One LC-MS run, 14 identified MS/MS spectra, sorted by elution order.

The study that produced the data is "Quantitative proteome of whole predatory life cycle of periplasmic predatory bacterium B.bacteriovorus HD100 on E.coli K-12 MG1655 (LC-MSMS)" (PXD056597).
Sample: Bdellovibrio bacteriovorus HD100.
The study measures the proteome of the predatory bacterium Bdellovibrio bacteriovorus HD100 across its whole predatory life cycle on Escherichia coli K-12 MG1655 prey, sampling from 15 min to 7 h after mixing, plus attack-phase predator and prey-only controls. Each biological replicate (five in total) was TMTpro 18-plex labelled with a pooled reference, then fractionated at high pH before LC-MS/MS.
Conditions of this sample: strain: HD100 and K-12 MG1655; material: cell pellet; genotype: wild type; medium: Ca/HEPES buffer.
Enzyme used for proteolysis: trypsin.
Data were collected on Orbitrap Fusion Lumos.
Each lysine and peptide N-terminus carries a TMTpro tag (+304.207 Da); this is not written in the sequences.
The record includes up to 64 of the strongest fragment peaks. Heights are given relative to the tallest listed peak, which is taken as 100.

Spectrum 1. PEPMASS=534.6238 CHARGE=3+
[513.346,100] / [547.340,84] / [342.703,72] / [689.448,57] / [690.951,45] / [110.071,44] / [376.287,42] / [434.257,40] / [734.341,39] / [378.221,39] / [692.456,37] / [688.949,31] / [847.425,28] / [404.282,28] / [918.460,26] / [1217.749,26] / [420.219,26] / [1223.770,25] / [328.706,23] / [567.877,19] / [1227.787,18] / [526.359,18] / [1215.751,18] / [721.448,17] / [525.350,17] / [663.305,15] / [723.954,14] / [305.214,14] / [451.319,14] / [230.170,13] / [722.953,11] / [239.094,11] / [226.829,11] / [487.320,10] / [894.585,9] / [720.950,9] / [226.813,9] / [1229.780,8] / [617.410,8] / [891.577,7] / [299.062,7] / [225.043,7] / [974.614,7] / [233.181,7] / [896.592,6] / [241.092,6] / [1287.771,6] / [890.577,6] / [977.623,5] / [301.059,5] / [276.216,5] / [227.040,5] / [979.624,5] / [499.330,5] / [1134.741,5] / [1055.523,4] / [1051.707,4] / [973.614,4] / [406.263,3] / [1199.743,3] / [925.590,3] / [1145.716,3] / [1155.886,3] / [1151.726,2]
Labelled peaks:
420.219 → y4
663.305 → y6 +QD
734.341 → y7 +A
847.425 → y8 +L
918.460 → y9 +A
1055.523 → y10 +H
434.257 → b1 +E
547.340 → b2 +I
342.703 → b3 2+ +H
378.221 → b4 2+ +A
406.263 → a1
110.071 → immonium H
305.214 → tag ion
Peptide candidates:
1. EIHALAQDSTGR, secure

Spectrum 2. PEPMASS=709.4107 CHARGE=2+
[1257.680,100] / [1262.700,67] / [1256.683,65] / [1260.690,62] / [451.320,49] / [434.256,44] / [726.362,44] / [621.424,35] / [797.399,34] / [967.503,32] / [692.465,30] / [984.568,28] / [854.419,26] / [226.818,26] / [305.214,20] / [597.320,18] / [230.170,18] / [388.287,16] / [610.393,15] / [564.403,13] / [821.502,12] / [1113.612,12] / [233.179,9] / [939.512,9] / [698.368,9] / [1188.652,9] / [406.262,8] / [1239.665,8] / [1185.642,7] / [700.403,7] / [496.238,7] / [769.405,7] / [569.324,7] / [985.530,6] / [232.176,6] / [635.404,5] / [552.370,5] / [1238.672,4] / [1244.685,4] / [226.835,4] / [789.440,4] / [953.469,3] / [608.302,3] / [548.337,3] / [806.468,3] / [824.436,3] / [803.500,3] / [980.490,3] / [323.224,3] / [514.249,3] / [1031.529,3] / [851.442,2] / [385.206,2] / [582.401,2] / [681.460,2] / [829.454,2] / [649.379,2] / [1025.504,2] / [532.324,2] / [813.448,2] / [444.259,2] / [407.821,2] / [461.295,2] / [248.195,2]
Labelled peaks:
451.320 → y1 +K
564.403 → y2 +L
621.424 → y3 +G
692.465 → y4 +A
821.502 → y5 +E
984.568 → y6 +Y
434.256 → b1 +E
597.320 → b2 +Y
726.362 → b3 +E
797.399 → b4 +A
854.419 → b5 +G
967.503 → b6 +L
803.500 → y5-H2O
406.262 → a1
569.324 → a2
698.368 → a3
769.405 → a4
939.512 → a6
700.403 → prec-H2O 2+
305.214 → tag ion
Peptide candidates:
1. EYEAGLK, secure

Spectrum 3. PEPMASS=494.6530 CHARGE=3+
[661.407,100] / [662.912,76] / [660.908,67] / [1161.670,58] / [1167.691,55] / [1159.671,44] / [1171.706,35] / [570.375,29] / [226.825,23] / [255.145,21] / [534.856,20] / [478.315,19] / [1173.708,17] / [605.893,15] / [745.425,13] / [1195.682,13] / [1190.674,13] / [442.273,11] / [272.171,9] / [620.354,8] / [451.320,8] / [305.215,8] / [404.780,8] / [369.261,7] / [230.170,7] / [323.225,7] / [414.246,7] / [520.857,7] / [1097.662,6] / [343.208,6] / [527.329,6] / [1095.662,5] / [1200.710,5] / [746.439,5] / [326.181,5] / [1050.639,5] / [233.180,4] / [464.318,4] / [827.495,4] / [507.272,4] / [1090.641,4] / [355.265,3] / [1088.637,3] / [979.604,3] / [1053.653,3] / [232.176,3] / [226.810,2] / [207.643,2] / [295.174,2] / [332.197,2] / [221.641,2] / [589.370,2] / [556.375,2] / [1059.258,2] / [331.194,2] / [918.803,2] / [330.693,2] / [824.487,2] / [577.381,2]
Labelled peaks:
272.171 → y2 +PR
343.208 → y3 +A
414.246 → y4 +A
527.329 → y5 +I
369.261 → b1 2+ +K
404.780 → b2 2+ +A
478.315 → b3 2+ +F
534.856 → b4 2+ +I
570.375 → b5 2+ +A
605.893 → b6 2+ +A
255.145 → y2-NH3
326.181 → y3-NH3
332.197 → AFI internal
305.215 → tag ion
Peptide candidates:
1. KAFIAAPR, secure

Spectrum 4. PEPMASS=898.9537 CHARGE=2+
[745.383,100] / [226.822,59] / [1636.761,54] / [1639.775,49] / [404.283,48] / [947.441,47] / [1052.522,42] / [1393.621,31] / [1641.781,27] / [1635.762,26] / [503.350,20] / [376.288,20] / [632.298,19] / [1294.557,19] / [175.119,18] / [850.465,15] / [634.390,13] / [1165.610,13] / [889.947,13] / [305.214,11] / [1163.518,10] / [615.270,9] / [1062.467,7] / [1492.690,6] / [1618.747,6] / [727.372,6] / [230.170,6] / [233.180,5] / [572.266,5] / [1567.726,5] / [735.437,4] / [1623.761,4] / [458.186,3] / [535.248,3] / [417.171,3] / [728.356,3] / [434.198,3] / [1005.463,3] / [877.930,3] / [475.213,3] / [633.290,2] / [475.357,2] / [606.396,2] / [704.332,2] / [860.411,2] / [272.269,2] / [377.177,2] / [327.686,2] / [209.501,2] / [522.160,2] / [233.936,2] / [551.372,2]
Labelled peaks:
175.119 → y1 +R
377.177 → y3 +SD
434.198 → y4 +G
535.248 → y5 +T
632.298 → y6 +P
745.383 → y7 +L
860.411 → y8 +D
947.441 → y9 +S
1062.467 → y10 +D
1163.518 → y11 +T
1294.557 → y12 +M
1393.621 → y13 +V
404.283 → b1 +V
503.350 → b2 +V
634.390 → b3 +M
735.437 → b4 +T
850.465 → b5 +D
1052.522 → b7 +SD
1165.610 → b8 +L
417.171 → y4-NH3
615.270 → y6-NH3
727.372 → y7-H2O
728.356 → y7-NH3
376.288 → a1
475.357 → a2
606.396 → a3
889.947 → prec-H2O 2+
458.186 → PTGSD internal
305.214 → tag ion
Peptide candidates:
1. VVMTDSDLPTGSDR, secure

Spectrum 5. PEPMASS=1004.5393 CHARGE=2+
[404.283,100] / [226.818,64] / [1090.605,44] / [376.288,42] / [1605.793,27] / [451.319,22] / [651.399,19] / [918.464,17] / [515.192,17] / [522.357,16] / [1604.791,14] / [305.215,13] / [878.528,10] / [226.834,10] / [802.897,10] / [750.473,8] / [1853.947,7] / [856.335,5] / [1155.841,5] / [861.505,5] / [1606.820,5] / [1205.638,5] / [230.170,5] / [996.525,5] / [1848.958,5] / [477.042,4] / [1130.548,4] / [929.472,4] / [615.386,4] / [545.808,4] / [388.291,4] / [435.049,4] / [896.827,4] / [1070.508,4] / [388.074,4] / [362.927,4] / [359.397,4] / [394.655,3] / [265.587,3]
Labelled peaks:
451.319 → y1 +K
522.357 → y2 +A
651.399 → y3 +E
750.473 → y4 +V
878.528 → y5 +Q
1090.605 → y7 +PD
545.808 → y7 2+
1205.638 → y8 +D
1604.791 → y12
802.897 → y12 2+
404.283 → b1 +V
615.386 → b3 +PN
918.464 → b6 +GMD
1130.548 → b8 +PD
861.505 → y5-NH3
376.288 → a1
515.192 → PNGMD internal
305.215 → tag ion
Peptide candidates:
1. VPNGMDPDQVEAK, secure

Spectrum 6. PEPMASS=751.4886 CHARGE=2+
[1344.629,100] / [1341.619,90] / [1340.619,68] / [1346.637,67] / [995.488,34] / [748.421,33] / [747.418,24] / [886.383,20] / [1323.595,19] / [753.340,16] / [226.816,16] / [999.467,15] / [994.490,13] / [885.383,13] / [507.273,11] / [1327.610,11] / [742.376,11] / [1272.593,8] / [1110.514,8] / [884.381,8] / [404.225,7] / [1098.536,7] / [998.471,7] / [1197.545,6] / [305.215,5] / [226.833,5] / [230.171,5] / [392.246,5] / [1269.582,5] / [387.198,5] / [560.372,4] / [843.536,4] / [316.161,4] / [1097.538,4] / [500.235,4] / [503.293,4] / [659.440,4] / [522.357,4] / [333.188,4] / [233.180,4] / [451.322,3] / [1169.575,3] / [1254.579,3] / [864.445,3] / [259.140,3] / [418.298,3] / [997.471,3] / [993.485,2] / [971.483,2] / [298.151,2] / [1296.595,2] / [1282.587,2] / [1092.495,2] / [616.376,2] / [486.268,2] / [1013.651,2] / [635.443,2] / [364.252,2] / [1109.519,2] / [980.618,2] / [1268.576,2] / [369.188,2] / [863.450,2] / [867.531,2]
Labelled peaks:
451.322 → y1 +K
522.357 → y2 +A
635.443 → y3 +L
843.536 → y5 +HA
1013.651 → y7 +AV
418.298 → b1 +L
560.372 → b3 +AA
659.440 → b4 +V
867.531 → b6 +HA
980.618 → b7 +L
305.215 → tag ion
Peptide candidates:
1. LAAVHALAK, probable
Probable co-eluting peptide: SDMDMIVAGTR (2+, m/z 750.38): y3 333.188, y4 404.225, y5 503.293, b2 507.273, y6 616.376, y7 747.418, b4 753.340, b5 884.381, y9 993.485, b6 997.471

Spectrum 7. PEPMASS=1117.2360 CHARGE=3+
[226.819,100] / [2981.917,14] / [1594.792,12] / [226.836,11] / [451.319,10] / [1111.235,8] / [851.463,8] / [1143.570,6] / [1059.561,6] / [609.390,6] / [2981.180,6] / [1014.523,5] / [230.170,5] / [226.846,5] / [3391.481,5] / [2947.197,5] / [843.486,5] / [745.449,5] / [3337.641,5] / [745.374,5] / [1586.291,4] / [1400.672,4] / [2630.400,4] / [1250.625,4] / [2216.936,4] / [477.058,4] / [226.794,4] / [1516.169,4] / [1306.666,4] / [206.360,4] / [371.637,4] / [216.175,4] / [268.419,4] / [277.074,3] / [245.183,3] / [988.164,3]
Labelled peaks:
451.319 → y1 +K
609.390 → y3 +SA
843.486 → y5 +SF
1059.561 → y7 +SE
1306.666 → y17 2+
851.463 → b5
1014.523 → b6 +Y
1143.570 → b7 +E
1400.672 → b9 +QE
1111.235 → prec-H2O 3+
Peptide candidates:
1. MNTSIYEQEAEEEKSESFSAK, probable

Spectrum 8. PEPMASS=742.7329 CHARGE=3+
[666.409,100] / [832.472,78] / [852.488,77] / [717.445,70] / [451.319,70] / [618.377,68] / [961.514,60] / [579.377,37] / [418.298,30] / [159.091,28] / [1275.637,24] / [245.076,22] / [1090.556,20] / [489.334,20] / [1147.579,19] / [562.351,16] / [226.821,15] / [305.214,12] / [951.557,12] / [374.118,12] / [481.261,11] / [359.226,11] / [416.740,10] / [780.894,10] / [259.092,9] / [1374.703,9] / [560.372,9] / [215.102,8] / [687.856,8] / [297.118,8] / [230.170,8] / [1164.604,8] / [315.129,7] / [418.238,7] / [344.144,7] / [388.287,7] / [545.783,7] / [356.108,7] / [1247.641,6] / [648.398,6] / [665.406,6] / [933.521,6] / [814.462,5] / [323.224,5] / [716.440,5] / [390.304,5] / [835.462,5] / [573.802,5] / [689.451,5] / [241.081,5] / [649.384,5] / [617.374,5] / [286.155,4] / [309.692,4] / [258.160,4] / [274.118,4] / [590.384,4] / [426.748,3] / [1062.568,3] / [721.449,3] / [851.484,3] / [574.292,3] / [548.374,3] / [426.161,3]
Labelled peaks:
451.319 → y1 +K
579.377 → y2 +Q
666.409 → y3 +S
852.488 → y4 +W
426.748 → y4 2+
951.557 → y5 +V
418.298 → b1 +I
489.334 → b2 +A
618.377 → b3 +E
717.445 → b4 +V
832.472 → b5 +D
961.514 → b6 +E
1090.556 → b7 +E
1147.579 → b8 +G
1275.637 → b9 +Q
1374.703 → b10 +V
562.351 → y2-NH3
648.398 → y3-H2O
649.384 → y3-NH3
835.462 → y4-NH3
418.238 → y4-NH3 2+
814.462 → b5-H2O
390.304 → a1
590.384 → a3
689.451 → a4
933.521 → a6
1062.568 → a7
1247.641 → a9
215.102 → VD internal
241.081 → EE-H2O internal
245.076 → DE internal
258.160 → VW-CO internal
259.092 → EE internal
274.118 → WS internal
286.155 → VW internal
297.118 → EGQ-H2O internal
315.129 → EGQ internal
344.144 → EVD internal
356.108 → DEE-H2O internal
374.118 → DEE internal
159.091 → immonium W
305.214 → tag ion
Peptide candidates:
1. IAEVDEEGQVWSQK, secure

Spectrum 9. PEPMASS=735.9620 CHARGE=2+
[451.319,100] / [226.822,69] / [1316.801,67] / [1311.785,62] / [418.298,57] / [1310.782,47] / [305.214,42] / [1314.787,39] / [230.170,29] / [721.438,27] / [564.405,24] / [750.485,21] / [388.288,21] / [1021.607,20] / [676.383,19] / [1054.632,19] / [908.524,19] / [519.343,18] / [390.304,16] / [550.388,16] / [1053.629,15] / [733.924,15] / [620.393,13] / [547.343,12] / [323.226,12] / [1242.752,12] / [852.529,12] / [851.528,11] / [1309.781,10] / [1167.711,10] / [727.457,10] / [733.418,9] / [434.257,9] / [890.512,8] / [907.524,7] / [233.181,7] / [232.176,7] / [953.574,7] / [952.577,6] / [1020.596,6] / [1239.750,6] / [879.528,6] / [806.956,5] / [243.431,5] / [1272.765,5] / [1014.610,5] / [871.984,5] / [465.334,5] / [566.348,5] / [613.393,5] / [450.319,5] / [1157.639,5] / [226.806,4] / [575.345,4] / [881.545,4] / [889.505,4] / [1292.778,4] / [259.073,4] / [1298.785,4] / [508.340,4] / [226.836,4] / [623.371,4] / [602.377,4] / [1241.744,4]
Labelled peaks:
451.319 → y1 +K
564.405 → y2 +L
750.485 → y3 +W
851.528 → y4 +T
952.577 → y5 +T
1053.629 → y6 +T
418.298 → b1 +L
519.343 → b2 +T
620.393 → b3 +T
721.438 → b4 +T
907.524 → b5 +W
1020.596 → b6 +L
602.377 → b3-H2O
889.505 → b5-H2O
390.304 → a1
879.528 → a5
727.457 → prec-NH3 2+
305.214 → tag ion
852.529 → y4 iso1
953.574 → y5 iso1
1054.632 → y6 iso1
Peptide candidates:
1. LTTTWLK, secure

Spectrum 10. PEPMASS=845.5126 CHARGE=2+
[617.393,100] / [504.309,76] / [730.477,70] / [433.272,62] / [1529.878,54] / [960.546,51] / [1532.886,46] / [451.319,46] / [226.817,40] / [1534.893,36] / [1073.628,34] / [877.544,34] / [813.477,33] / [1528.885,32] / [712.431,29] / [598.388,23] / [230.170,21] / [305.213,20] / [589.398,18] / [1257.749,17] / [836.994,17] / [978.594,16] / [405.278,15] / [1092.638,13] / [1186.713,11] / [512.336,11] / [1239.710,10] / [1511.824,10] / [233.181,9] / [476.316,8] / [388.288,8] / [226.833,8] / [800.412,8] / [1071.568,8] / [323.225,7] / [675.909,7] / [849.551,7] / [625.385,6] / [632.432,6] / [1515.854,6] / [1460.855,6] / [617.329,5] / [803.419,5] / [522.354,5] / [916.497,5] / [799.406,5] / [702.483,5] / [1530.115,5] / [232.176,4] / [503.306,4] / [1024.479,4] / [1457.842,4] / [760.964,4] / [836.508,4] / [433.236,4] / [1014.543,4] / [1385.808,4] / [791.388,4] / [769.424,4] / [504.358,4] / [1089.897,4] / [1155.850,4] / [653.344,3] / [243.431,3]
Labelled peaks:
451.319 → y1 +K
598.388 → y2 +F
712.431 → y3 +N
813.477 → y4 +T
960.546 → y5 +F
1073.628 → y6 +I
1186.713 → y7 +I
1257.749 → y8 +A
433.272 → b1 +Q
504.309 → b2 +A
617.393 → b3 +I
730.477 → b4 +I
877.544 → b5 +F
978.594 → b6 +T
1092.638 → b7 +N
1239.710 → b8 +F
405.278 → a1
476.316 → a2
589.398 → a3
702.483 → a4
849.551 → a5
836.508 → prec-H2O 2+
836.994 → prec-NH3 2+
305.213 → tag ion
Peptide candidates:
1. QAIIFTNFK, secure

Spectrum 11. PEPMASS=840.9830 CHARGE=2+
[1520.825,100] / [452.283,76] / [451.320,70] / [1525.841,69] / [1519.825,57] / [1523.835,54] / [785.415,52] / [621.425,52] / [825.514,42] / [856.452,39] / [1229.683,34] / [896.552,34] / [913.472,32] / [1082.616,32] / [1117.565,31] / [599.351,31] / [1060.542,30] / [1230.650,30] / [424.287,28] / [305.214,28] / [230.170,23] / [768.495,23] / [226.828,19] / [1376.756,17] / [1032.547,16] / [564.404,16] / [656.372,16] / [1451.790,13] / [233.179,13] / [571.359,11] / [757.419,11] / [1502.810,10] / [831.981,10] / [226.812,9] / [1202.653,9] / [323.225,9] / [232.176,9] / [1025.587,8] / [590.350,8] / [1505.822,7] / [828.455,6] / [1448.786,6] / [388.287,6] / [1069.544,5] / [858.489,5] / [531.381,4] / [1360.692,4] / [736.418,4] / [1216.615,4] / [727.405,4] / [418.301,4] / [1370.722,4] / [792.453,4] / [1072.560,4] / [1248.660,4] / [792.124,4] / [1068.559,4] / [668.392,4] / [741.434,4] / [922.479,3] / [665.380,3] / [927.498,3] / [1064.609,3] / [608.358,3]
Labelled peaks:
451.320 → y1 +K
564.404 → y2 +L
621.425 → y3 +G
768.495 → y4 +F
825.514 → y5 +G
896.552 → y6 +A
1025.587 → y7 +E
1082.616 → y8 +G
1229.683 → y9 +F
452.283 → b1 +F
599.351 → b2 +F
656.372 → b3 +G
785.415 → b4 +E
856.452 → b5 +A
913.472 → b6 +G
1060.542 → b7 +F
1117.565 → b8 +G
1230.650 → b9 +L
1064.609 → y8-H2O
424.287 → a1
571.359 → a2
757.419 → a4
828.455 → a5
1032.547 → a7
1202.653 → a9
831.981 → prec-H2O 2+
305.214 → tag ion
Peptide candidates:
1. FFGEAGFGLK, secure

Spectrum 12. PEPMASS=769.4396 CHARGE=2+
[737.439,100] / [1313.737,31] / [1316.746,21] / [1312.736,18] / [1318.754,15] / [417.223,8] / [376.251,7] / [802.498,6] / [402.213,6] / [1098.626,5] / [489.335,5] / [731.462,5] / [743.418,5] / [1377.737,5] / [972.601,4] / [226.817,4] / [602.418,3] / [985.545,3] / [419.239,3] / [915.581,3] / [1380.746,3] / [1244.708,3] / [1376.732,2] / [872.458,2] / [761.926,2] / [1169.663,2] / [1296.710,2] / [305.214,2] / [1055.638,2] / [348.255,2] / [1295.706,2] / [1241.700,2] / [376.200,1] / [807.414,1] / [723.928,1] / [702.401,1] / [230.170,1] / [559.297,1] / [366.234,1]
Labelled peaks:
419.239 → y3 +PFR
807.414 → y7
376.251 → b1 +A
489.335 → b2 +L
602.418 → b3 +L
731.462 → b4 +E
802.498 → b5 +A
915.581 → b6 +L
972.601 → b7 +G
402.213 → y3-NH3
559.297 → y5-CH4SO
743.418 → y7-CH4SO
872.458 → y8-CH4SO
985.545 → y9-CH4SO
1098.626 → y10-CH4SO
1055.638 → b8-CH4SO
348.255 → a1
737.439 → prec-CH4SO 2+
305.214 → tag ion
Peptide candidates:
1. ALLEALGM(+15.99)PFR, secure

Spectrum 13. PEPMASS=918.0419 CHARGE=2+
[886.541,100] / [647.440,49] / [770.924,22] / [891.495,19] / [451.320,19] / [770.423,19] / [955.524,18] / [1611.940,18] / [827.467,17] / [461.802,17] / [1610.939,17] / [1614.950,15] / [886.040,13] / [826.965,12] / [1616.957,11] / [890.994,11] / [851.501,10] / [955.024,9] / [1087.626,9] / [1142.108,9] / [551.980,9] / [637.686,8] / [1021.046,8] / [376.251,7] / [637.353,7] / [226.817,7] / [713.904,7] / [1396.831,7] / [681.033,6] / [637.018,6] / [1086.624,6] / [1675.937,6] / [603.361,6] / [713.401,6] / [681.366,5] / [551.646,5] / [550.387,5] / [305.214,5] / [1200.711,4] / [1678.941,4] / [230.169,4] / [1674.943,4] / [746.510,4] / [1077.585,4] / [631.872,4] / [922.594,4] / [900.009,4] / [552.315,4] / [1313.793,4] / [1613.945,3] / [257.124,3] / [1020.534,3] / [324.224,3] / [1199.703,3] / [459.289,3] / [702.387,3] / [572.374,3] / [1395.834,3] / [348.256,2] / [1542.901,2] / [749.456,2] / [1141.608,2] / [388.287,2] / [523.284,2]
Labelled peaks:
702.387 → y8
1086.624 → y12
1199.703 → y13 +L
376.251 → b1 +A
523.284 → b2 +M(+15.99)
749.456 → b4 +LL
1395.834 → y15-CH4SO
459.289 → b2-CH4SO
572.374 → b3-CH4SO
348.256 → a1
886.040 → prec-CH4SO 2+
305.214 → tag ion
Peptide candidates:
1. AM(+15.99)LLGTLLGAGSALAR, probable

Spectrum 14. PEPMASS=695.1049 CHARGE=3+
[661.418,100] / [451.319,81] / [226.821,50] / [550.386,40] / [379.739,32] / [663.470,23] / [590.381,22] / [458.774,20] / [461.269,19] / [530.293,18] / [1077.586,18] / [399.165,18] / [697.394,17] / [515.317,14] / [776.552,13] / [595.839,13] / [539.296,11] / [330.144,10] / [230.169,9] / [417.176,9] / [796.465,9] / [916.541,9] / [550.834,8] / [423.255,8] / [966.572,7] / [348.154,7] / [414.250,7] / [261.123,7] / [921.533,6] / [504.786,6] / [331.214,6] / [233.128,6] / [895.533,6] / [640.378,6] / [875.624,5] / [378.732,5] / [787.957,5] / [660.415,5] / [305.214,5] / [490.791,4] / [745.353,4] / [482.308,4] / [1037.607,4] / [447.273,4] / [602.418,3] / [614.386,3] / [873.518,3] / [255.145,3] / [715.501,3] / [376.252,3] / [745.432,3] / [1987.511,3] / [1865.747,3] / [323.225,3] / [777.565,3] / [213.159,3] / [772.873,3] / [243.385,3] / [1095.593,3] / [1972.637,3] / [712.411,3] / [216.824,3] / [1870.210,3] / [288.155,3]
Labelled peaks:
451.319 → y1 +K
550.386 → y2 +V
663.470 → y3 +L
776.552 → y4 +L
875.624 → y5 +V
376.252 → b1 +A
590.381 → b3 +TL
661.418 → b4 +A
921.533 → b6 +PY
1095.593 → b8 +SS
1077.586 → b8-H2O
213.159 → LV internal
233.128 → PY-CO internal
261.123 → PY internal
288.155 → SSL internal
330.144 → PYS-H2O internal
348.154 → PYS internal
305.214 → tag ion
Peptide candidates:
1. ATLAPYSSLVLLVK, secure